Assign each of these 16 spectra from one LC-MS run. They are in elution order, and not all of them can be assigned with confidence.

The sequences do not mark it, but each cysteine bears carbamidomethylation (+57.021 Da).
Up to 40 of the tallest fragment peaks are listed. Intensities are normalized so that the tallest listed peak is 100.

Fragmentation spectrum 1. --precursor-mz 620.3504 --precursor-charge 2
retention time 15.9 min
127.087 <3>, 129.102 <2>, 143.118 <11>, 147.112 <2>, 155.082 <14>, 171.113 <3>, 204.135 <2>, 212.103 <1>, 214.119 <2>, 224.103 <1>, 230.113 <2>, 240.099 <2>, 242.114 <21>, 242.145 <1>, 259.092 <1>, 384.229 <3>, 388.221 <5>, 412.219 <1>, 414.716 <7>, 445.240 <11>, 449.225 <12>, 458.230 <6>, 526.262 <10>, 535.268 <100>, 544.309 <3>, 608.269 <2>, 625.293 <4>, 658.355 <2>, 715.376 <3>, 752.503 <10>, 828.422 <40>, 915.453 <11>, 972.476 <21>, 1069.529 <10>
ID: unassigned

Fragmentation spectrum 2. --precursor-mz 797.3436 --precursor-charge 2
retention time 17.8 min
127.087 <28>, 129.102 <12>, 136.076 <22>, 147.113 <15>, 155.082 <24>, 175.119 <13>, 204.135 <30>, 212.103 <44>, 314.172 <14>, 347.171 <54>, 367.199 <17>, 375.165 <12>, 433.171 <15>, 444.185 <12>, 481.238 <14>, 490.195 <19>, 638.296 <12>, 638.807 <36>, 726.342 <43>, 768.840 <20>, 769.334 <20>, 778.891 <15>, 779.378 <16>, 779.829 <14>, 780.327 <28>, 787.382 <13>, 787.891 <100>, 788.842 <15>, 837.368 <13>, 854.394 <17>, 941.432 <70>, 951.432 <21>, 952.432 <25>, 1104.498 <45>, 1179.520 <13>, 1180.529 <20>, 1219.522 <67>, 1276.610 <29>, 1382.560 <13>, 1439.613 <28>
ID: none found

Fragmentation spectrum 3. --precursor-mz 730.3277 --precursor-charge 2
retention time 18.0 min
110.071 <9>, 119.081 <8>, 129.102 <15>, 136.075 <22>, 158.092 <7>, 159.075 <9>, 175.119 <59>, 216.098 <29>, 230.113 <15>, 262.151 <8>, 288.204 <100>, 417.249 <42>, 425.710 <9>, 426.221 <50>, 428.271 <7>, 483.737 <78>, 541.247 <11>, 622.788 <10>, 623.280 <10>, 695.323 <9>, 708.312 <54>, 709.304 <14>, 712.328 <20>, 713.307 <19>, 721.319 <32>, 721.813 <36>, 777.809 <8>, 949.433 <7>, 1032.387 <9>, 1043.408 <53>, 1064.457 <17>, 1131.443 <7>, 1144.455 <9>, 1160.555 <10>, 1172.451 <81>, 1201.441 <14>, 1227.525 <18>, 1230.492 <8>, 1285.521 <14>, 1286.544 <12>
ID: not identified

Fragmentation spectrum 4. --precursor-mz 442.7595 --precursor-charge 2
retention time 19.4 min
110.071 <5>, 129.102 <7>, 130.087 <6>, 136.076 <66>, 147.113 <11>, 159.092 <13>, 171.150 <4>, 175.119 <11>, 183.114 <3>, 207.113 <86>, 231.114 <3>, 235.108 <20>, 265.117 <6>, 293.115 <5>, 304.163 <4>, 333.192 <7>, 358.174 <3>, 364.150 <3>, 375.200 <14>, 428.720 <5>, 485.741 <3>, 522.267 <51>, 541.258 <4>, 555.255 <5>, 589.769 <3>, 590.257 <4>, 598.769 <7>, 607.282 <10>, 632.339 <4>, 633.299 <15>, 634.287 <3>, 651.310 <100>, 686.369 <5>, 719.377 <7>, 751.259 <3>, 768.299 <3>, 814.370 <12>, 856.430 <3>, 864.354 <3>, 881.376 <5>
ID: VVLAPEEK (0.40)
Fragment assignments: y1-H2O (129.102), y1-NH3 (130.087), y1 (147.113), a2 (171.150), y6 (686.369)
Likely interfering peptide: AYEFAER (2+, m/z 443.21): y1 (175.119), b2 (235.108), y2 (304.163), b3 (364.150), y3 (375.200), y4 (522.267), y5 (651.310), y6 (814.370)

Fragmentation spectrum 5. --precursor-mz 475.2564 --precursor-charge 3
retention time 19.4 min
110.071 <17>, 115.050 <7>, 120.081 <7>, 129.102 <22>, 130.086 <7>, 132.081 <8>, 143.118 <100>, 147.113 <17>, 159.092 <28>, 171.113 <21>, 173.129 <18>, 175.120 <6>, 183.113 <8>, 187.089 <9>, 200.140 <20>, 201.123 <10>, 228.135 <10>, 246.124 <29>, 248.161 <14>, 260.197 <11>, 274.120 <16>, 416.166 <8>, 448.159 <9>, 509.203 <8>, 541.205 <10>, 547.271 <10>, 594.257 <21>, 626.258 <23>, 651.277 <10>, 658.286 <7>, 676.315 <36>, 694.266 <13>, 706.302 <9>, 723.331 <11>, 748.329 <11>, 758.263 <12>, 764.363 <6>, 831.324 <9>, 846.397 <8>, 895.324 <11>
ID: no peptide assigned

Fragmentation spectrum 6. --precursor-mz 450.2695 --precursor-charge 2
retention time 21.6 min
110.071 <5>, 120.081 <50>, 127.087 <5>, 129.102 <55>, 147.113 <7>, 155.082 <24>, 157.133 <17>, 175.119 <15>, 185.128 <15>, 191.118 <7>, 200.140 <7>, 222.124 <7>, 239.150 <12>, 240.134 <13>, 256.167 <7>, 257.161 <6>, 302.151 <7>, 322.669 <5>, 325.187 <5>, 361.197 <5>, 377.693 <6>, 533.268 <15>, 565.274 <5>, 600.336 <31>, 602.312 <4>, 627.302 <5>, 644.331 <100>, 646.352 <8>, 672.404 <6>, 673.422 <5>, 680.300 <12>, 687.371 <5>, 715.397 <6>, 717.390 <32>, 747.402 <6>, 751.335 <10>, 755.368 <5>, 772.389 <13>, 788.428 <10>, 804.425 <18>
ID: none found
Some peaks fit a peptide that may have been co-isolated: LAALTAADR (2+, m/z 451.26): y1 (175.119), b2 (185.128), b3 (256.167), y5 (533.268), y6 (646.352), y7 (717.390), y8 (788.428)

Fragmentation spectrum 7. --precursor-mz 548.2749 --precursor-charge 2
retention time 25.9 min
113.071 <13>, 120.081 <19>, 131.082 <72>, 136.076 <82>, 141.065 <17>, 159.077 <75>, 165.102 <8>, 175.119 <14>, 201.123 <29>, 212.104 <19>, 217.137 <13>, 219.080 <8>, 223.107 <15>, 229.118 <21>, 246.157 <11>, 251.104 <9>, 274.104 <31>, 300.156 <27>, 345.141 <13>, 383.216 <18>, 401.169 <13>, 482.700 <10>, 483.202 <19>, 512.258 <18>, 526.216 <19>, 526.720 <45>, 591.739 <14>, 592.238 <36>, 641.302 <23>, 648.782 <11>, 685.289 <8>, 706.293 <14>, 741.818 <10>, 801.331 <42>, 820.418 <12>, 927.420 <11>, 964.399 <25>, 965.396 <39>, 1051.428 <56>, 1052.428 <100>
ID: no reliable match
Some peaks fit a peptide that may have been co-isolated: ASADLMSYCEEHAR (3+, m/z 547.23): b2 (159.077), y1 (175.119), y2 (246.157), b4 (345.141), y3 (383.216), y4 (512.258), y5 (641.302), y6 (801.331), y7 (964.399), y8 (1051.428)

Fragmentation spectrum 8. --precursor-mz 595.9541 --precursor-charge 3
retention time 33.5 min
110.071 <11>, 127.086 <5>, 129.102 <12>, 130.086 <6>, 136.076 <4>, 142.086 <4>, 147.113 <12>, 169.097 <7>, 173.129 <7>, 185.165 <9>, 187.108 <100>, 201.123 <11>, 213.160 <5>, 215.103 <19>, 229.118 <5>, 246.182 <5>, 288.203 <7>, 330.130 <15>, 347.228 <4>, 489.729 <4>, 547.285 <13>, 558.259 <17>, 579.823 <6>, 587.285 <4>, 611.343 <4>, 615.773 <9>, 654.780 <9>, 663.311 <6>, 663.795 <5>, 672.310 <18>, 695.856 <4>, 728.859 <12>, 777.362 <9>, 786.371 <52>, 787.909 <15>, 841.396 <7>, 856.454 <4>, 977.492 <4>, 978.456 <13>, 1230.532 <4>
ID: no peptide assigned

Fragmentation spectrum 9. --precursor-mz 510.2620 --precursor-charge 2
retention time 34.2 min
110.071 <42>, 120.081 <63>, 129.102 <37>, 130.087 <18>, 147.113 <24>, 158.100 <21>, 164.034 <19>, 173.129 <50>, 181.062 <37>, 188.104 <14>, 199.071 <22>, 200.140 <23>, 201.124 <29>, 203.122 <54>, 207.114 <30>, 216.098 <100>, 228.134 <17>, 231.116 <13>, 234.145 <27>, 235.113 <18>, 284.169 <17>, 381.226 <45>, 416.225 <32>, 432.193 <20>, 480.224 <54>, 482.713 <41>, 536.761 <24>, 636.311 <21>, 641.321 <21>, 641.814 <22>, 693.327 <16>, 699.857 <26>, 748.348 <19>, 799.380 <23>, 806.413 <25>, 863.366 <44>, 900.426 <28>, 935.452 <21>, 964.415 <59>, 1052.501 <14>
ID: no reliable match

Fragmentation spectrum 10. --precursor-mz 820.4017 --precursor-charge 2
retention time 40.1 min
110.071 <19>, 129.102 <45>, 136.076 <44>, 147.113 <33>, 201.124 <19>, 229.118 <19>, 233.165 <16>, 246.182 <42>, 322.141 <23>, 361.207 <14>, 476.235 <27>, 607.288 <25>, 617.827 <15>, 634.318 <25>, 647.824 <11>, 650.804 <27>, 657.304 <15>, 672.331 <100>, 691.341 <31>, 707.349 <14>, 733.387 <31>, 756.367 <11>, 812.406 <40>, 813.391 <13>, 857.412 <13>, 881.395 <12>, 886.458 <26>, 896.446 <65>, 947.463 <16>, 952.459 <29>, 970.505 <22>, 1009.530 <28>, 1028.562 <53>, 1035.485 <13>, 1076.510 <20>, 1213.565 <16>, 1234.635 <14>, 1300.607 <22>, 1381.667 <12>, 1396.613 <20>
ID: unassigned

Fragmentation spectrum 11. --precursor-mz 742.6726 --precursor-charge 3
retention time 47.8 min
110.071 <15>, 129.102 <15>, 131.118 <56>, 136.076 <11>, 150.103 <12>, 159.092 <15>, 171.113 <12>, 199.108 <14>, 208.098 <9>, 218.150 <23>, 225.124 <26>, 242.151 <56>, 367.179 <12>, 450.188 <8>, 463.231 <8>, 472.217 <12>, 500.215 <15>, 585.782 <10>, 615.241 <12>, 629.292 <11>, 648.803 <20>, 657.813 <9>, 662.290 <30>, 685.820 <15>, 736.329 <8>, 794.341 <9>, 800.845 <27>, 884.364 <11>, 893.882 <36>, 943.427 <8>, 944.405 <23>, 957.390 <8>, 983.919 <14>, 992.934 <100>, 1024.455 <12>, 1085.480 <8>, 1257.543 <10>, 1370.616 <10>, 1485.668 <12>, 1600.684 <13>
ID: no peptide assigned

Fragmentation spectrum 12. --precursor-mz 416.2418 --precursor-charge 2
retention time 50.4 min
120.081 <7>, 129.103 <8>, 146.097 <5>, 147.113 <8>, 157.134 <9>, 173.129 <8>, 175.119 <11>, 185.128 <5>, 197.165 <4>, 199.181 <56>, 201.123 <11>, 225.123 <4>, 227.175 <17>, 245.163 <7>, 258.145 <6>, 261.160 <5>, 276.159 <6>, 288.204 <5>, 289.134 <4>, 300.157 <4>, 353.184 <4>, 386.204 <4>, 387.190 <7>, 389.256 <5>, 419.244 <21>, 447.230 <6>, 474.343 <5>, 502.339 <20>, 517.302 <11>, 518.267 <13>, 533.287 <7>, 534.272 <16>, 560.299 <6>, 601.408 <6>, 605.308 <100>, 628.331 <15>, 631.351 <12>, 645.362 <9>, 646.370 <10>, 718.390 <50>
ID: LLADLMR (0.95)
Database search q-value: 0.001; From protein: Acetylcholine receptor subunit gamma (Chrng, P04760)
Fragment assignments: int(LA-CO) (157.134), y1 (175.119), int(LA) (185.128), a2 (199.181), b2 (227.175), y2-NH3 (289.134), int(LAD) (300.157), y3 (419.244), y4 (534.272), y5 (605.308), y6 (718.390)

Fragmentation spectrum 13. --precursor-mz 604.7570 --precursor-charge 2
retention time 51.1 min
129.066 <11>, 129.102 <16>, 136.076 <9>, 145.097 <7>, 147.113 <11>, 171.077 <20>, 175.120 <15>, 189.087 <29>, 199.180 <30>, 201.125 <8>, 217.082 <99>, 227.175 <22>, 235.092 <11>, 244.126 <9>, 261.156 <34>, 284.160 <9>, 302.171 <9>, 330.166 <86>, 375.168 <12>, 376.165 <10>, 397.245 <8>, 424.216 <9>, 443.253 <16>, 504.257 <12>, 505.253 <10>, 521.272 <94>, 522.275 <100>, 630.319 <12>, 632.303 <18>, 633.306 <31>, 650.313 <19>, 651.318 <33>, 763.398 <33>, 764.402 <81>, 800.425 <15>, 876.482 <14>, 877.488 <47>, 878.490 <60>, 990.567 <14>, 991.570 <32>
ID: unknown
Some peaks fit a peptide that may have been co-isolated: TDLLLEPYNK (2+, m/z 603.32): y1 (147.113), b2 (217.082), y2 (261.156), b3 (330.166), y3 (424.216), b4 (443.253), y4 (521.272), y5 (650.313), y6 (763.398), y7 (876.482)

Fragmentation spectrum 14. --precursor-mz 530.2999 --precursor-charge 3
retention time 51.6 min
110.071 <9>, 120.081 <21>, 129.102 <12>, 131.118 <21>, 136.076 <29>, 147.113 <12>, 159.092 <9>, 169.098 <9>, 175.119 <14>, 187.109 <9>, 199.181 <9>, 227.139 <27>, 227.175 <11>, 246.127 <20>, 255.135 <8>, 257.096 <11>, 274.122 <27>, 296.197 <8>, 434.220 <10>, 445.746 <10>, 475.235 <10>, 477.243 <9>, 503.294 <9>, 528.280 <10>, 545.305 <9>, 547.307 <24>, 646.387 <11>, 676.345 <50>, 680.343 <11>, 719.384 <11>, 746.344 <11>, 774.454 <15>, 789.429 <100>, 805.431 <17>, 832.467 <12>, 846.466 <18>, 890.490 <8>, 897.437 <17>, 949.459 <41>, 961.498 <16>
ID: no confident match

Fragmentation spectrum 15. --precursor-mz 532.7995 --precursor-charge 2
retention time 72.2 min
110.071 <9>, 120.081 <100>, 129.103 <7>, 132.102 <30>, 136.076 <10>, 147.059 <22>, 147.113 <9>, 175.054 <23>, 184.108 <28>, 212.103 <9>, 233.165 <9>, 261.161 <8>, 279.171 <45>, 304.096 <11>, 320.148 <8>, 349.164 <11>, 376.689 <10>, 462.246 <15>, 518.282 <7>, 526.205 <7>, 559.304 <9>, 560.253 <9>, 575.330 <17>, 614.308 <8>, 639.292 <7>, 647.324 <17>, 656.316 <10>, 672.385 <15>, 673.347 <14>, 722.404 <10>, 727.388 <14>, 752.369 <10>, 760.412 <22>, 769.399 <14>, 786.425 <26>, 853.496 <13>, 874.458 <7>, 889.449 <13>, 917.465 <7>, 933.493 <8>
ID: no reliable match

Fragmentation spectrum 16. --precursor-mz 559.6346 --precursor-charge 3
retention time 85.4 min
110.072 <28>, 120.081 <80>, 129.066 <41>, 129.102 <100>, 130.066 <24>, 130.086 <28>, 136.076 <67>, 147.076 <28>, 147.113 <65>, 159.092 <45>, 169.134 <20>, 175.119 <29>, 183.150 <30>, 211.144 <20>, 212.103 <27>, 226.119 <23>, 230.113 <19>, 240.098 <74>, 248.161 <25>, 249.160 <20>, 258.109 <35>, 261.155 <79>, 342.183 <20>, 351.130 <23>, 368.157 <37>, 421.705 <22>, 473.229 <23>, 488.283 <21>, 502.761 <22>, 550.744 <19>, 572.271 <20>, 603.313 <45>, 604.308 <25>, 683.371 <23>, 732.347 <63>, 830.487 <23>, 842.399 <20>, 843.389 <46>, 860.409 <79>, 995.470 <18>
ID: not identified

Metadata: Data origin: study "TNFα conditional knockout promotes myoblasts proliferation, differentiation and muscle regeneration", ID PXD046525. Derived from Mus musculus. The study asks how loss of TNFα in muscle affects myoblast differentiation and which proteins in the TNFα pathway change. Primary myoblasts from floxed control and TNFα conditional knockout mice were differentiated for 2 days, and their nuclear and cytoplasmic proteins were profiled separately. Conditions of this sample: material: primary myoblasts; genotype: floxed control (Tnf flox); time: 2 days differentiation; extract: nuclear protein fraction. The digesting enzyme was trypsin. Mass spectrometer Orbitrap Exploris 480, fragmentation HCD.